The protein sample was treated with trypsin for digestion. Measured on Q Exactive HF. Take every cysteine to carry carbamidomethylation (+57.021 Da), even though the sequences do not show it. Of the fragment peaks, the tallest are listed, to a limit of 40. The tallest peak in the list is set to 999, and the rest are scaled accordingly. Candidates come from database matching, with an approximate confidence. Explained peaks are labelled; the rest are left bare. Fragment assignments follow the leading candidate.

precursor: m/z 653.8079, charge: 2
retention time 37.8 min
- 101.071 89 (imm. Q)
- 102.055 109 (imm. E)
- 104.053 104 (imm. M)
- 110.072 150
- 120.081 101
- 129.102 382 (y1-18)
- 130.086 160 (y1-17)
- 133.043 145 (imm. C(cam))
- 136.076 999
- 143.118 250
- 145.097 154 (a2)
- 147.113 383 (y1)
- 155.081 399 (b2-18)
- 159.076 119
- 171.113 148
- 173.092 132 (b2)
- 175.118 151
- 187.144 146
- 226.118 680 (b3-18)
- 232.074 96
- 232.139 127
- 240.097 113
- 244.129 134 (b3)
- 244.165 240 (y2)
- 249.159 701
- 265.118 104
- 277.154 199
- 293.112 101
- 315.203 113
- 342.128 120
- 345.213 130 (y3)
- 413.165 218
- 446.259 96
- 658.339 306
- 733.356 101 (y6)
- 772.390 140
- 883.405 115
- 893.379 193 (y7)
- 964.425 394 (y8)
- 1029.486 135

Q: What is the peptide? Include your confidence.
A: {"ATAVACMQETPK": "almost certain"}

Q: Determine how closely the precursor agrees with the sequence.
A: The calculated m/z equals 653.8101; accordingly, the error equals -3.4 ppm.

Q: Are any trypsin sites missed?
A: Zero.